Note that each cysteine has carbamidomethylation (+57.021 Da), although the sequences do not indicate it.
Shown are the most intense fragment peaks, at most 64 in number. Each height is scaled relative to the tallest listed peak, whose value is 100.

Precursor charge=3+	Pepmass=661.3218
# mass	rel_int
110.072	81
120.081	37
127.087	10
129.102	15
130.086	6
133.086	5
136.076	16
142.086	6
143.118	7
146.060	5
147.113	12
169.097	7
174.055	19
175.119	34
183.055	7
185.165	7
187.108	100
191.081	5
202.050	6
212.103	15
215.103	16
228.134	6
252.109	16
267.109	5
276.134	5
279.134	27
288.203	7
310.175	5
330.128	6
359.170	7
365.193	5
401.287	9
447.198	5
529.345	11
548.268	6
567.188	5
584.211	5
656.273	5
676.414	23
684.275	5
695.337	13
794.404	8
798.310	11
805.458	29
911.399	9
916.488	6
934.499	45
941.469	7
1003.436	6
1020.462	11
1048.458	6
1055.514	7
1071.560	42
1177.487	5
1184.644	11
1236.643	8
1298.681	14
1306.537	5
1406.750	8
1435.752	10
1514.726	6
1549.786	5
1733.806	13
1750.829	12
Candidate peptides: {"DVW(+31.99)NHNLHEEFQIIR": 0.90}
Molecular formula: C88H128N26O27; Calculated monoisotopic mass: 1980.9442 Da; Precursor error: -0.3 ppm; Intensity explained: 66%; Cleavages seen: 13 of 14; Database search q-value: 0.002; Order taken from the database: D1-V2
Fragment assignments: 110.072 immonium H | 120.081 immonium F | 175.119 y1 | 187.108 a2 | 215.103 b2 | 228.134 NL internal | 252.109 NH internal | 267.109 HE internal | 276.134 FQ internal | 288.203 y2 | 365.193 HNL internal | 401.287 y3 | 447.198 b7-H2O²⁺ | 529.345 y4 | 676.414 y5 | 684.275 b5 | 798.310 b6 | 805.458 y6 | 911.399 b7 | 916.488 y7-H2O | 934.499 y7 | 1020.462 a8 | 1048.458 b8 | 1071.560 y8 | 1184.644 y9 | 1298.681 y10 | 1306.537 b10 | 1435.752 y11 | 1549.786 y12 | 1750.829 y13-NH3

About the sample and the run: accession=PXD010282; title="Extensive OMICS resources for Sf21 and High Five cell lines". The study covers Spodoptera frugiperda and Trichoplusia ni. Sample conditions: strain: Sf21; material: cells; extract: tryptic peptides, high pH reversed-phase prefractionated; method: MaxQuant Andromeda peak list, HCD FTMS. Digested with trypsin. These are deconvoluted peaks, so an ion of higher charge, the precursor included, can appear at its 1+ m/z.